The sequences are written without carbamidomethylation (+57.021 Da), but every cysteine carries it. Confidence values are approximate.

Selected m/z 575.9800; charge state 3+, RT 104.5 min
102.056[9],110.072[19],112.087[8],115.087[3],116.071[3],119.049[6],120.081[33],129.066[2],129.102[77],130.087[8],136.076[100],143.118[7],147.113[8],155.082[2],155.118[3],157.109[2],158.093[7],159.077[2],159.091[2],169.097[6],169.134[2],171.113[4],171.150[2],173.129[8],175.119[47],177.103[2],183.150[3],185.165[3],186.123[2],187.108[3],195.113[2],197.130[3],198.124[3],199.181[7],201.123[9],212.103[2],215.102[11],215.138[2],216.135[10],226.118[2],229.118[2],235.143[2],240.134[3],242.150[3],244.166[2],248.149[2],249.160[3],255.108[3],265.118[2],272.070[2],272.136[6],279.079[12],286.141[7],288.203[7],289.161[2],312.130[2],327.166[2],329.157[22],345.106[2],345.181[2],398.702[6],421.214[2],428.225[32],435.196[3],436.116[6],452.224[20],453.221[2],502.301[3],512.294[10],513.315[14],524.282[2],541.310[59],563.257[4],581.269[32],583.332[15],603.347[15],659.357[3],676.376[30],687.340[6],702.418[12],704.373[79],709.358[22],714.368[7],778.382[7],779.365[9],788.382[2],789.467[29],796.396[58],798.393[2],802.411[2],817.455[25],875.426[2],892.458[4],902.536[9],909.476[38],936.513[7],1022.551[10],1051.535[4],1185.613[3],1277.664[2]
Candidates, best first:
- RGDVIYILSKEYNR: very strong
Modifications: none
Molecular formula: C77H124N22O23
Monoisotopic mass: 1724.9210 Da
Matched intensity: 66%
Protein: Src kinase-associated phosphoprotein 2 (SKAP2, O75563)
Species: Homo sapiens
Residues whose order the peaks leave open: R1-D3
Fragment ions: 102.056 is imm E; 112.087 is imm R-NH3; 136.076 is imm Y; 157.109 is y1-H2O; 158.093 is y1-NH3; 173.129 is LS-CO internal; 175.119 is y1; 187.108 is DV-CO internal; 198.124 is SK-H2O internal; 201.123 is LS internal; 215.102 is DV internal; 216.135 is SK internal; 272.136 is y2-NH3; 289.161 is y2; 312.130 is b3-NH3; 329.157 is b3; 398.702 is y6^2; 428.225 is b4; 435.196 is y3-NH3; 452.224 is y3; 513.315 is a5; 524.282 is b5-NH3; 541.310 is b5; 563.257 is y4-H2O; 581.269 is y4; 676.376 is a6; 687.340 is b6-NH3; 704.373 is b6; 709.358 is y5; 778.382 is y6-H2O; 779.365 is y6-NH3; 789.467 is a7; 796.396 is y6; 817.455 is b7; 892.458 is y7-NH3; 909.476 is y7; 1022.551 is y8; 1185.613 is y9

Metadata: The origin of the sample is Homo sapiens. Sample conditions: material: peripheral blood mononuclear cells; treatment: untreated control; extract: cytoplasmic proteins; method: LC-MS/MS, Q Exactive. Digestion of the proteins employed trypsin. The experiment used HCD for fragmentation.